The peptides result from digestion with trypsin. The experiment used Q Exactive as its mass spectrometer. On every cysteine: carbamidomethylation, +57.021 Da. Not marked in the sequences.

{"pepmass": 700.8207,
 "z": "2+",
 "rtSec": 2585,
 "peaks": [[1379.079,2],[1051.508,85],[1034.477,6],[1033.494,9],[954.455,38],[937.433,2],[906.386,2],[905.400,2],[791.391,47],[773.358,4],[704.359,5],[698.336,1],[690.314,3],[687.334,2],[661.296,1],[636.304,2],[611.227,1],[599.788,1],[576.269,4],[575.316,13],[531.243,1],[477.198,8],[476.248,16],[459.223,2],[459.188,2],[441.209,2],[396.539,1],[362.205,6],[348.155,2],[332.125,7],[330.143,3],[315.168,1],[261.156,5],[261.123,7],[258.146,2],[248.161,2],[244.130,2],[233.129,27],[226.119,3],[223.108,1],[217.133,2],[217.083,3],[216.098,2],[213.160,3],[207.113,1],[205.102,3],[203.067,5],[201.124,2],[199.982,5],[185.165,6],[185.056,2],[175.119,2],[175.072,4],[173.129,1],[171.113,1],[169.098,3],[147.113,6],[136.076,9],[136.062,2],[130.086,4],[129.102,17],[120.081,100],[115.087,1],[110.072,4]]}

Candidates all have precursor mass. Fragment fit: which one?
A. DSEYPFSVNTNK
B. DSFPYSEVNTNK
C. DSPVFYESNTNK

Choice B (DSFPYSEVNTNK). Matches (b and y ions) = 7 for A, 11 for B and 6 for C.

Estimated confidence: confident, 99%
Matched peaks: immonium F = 120.081, y1-H2O = 129.102, y1-NH3 = 130.086, immonium Y = 136.076, y1 = 147.113, a2 = 175.072, b2-H2O = 185.056, b2 = 203.067, internal NT = 216.098, internal SE = 217.083, internal PY-CO = 233.129, y2-NH3 = 244.130, internal PY = 261.123, y2 = 261.156, internal VNT = 315.168, internal NTN = 330.143, b3-H2O = 332.125, internal PYS = 348.155, y3 = 362.205, y4-NH3 = 459.223, y4 = 476.248, internal PYSE = 477.198, y5 = 575.316, internal PYSEV = 576.269, y10++ = 599.788, y6-NH3 = 687.334, internal PYSEVN = 690.314, y6 = 704.359, y7 = 791.391, y8-NH3 = 937.433, y8 = 954.455, y9-H2O = 1033.494, y9-NH3 = 1034.477, y9 = 1051.508